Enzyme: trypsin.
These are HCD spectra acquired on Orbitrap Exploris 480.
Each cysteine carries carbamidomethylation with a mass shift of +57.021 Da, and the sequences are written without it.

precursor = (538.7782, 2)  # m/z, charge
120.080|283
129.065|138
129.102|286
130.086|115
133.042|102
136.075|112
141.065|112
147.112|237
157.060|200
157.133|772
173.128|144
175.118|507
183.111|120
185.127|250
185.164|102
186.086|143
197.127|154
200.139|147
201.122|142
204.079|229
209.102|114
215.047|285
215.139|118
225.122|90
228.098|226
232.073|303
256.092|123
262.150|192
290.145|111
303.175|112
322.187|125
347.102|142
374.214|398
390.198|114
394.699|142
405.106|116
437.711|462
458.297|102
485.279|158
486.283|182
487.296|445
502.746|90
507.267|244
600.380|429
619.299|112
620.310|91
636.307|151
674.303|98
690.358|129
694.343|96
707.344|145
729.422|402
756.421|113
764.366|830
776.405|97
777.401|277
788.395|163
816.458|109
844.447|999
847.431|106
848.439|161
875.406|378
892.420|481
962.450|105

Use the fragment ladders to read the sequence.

Given a precursor m/z of 538.7782 and a charge of 2+, the neutral mass equals 1075.542 Da.

The y-ion series, read from the C-terminus, with a start of 19.018 (water plus a proton):
y1 175.118: +156.100 = R
y2 322.187: +147.069 = F
y4 507.267: +185.080 = a gap that fits A + N, or G + Q (order open)
y5 636.307: +129.040 = E
y6 707.344: +71.037 = A
y7 764.366: +57.022 = G
y8 892.420: +128.054 = Q
Delta mass, final y ion to intact peptide (MH+): 184.13 = a gap that fits A + L/I (order open)

These steps get as far as <gap 184.13>QGAE<gap 185.080>FR, leaving the gaps open.

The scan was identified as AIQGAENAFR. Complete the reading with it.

The gap of 184.13 is AI, calculated 184.121.
The gap of 185.080 is NA, calculated 185.080.
Peptide mass: 1075.541 Da (calculated).

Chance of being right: 0.99
Identified fragments:
- 120.080: imm(F)
- 157.133: a2
- 175.118: y1
- 185.127: b2
- 322.187: y2
- 437.711: y8-H2O 2+
- 507.267: y4
- 636.307: y5
- 707.344: y6
- 764.366: y7
- 875.406: y8-NH3
- 892.420: y8